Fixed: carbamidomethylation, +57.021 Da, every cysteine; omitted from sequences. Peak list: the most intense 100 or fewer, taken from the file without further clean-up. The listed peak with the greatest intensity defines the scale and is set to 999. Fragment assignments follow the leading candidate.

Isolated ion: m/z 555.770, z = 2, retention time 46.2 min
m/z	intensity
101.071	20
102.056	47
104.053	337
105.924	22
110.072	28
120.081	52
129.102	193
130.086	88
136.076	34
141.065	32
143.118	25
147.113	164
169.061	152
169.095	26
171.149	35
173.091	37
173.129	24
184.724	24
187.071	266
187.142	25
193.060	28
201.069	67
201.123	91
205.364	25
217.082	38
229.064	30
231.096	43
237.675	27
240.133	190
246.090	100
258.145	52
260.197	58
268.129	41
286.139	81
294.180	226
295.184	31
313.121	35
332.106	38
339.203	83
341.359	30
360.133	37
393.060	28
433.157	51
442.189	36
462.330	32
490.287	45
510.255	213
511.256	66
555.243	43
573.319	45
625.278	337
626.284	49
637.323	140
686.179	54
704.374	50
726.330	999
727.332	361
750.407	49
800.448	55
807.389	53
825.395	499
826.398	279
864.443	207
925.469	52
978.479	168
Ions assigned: 147.113 y1 +K, 294.180 y2 +F, 510.255 y4 +SE, 625.278 y5 +D, 726.330 y6 +T, 825.395 y7 +V, 187.071 b2 +EG, 286.139 b3 +V, 129.102 y1-H2O, 130.086 y1-NH3, 807.389 y7-H2O, 169.061 b2-H2O, 268.129 b3-H2O, 102.056 a1, 258.145 a3, 173.129 internal-VT-CO, 201.123 internal-VT, 217.082 internal-TD, 332.106 internal-DSE, 433.157 internal-TDSE, 120.081 imm. F, 295.184 y2 13C, 511.256 y4 13C, 626.284 y5 13C, 727.332 y6 13C, 826.398 y7 13C
Match: EGVVTDSEFK, probability 0.99
Chemical formula: C48H75N11O19 | Calculated mass: 1109.5241 Da | Cleavages seen: 7 of 9 | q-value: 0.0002 | Protein match: 2-oxoglutarate dehydrogenase, mitochondrial (Ogdh2, Q95T35) | Precursor neutral mass: 1109.525 Da | Stretches of unproven order: E1-G2, S7-E8

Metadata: The sample was obtained from Drosophila melanogaster. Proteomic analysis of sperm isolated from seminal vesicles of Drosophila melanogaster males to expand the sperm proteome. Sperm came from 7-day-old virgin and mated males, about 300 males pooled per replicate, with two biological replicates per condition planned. The sample: strain: w1118; material: sperm from seminal vesicles; time: 7 days old; medium: cornmeal medium. Digest: trypsin. Which instrument? Q Exactive.